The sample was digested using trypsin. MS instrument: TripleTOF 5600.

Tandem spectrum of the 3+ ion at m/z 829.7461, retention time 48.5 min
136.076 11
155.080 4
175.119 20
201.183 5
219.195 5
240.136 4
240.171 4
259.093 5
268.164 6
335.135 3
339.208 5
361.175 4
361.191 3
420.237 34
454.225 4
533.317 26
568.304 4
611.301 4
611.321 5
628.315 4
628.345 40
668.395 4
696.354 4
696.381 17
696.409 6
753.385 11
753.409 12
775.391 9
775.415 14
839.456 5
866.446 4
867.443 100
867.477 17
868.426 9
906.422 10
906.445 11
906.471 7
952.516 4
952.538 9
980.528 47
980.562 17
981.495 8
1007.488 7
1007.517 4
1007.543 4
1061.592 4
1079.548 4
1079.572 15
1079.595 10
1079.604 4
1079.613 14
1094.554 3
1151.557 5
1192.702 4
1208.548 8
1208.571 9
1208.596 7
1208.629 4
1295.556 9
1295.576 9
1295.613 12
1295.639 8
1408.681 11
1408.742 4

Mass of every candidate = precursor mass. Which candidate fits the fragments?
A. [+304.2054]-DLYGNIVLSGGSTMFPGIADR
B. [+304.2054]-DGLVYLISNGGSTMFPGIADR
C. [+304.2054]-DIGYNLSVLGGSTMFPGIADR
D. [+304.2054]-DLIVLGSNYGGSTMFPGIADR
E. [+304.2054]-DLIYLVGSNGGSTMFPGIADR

Result: A, [+304.2054]-DLYGNIVLSGGSTMFPGIADR.

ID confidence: 99%
Explained peaks: {"y1": 175.119, "y3": 361.175, "y6": 628.345, "y7": 775.415, "y8": 906.445, "y9": 1007.488, "y10": 1094.554, "y11": 1151.557, "y12": 1208.571, "y13": 1295.613, "y14": 1408.681, "b1": 420.237, "b2": 533.317, "b3": 696.381, "b4": 753.409, "b5": 867.443, "b6": 980.528, "b7": 1079.604, "b8": 1192.702, "y6-NH3": 611.321, "y14-NH3 2+": 696.354, "b7-H2O": 1061.592, "a3": 668.395, "a5": 839.456, "a6": 952.538, "int PG": 155.080, "int PGI": 268.164, "int YGN": 335.135, "int PGIAD": 454.225, "Y immonium": 136.076}